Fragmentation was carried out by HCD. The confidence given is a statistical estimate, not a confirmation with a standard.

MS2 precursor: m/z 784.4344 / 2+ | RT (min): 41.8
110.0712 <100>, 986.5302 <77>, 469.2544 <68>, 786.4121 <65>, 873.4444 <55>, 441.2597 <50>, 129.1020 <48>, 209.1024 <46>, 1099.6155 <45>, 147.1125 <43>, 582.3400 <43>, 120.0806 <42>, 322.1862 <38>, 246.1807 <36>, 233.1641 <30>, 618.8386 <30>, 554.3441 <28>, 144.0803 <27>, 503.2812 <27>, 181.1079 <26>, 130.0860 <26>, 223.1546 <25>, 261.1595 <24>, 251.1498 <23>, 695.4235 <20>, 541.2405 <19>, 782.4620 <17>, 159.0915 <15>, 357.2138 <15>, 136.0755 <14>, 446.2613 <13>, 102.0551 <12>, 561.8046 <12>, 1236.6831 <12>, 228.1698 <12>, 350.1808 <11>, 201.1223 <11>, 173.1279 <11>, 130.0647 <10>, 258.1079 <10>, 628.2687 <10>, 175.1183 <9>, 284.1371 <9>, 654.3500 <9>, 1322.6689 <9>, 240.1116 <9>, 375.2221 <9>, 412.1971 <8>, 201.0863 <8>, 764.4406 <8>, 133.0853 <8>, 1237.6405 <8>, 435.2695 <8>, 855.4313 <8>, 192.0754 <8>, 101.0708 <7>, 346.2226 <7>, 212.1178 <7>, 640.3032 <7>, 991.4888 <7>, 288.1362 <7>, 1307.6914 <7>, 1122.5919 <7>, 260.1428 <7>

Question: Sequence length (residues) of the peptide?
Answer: 14 amino acid residues.

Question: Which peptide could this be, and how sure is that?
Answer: FLAHILSPWGAEVK
How sure: 99%
Not ruled out: none

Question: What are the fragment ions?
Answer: y(1) 147.1125 | y(2) 246.1807 | y(3) 375.2221 | y(4) 446.2613 | y(5) 503.2812 | y(7) 786.4121 | y(8) 873.4444 | y(9) 986.5302 | y(10) 1099.6155 | y(11) 1236.6831 | y(11)²⁺ 618.8386 | y(12) 1307.6914 | y(12)²⁺ 654.3500 | b(2) 261.1595 | b(4) 469.2544 | b(5) 582.3400 | b(6) 695.4235 | b(7) 782.4620 | b(10) 1122.5919 | b(10)²⁺ 561.8046 | b(12) 1322.6689 | y(1)-H2O 129.1020 | y(1)-NH3 130.0860 | y(2)-H2O 228.1698 | y(3)-H2O 357.2138 | y(8)-H2O 855.4313 | b(7)-H2O 764.4406 | a(2) 233.1641 | a(4) 441.2597 | a(5) 554.3441 | int. LS-CO 173.1279 | int. AH-CO 181.1079 | int. AE 201.0863 | int. LS 201.1223 | int. AH 209.1024 | int. HI-CO 223.1546 | int. HI 251.1498 | int. GAE 258.1079 | int. PW 284.1371 | int. LAH 322.1862 | int. PWGA 412.1971 | int. LAHI 435.2695 | int. PWGAE 541.2405 | int. PWGAEV 640.3032 | imm(E) 102.0551 | imm(H) 110.0712 | imm(F) 120.0806 | imm(W) 159.0915

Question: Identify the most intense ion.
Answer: The annotation at m/z 110.0712 is imm(H), which stands for the immonium ion of histidine.

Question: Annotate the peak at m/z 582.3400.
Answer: The peak at m/z 582.3400 is b(5): the first 5 residues (FLAHI), charge 1+.

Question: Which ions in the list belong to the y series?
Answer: y1, y2, y3, y4, y5, y7, y8, y9, y10, y11 and y12.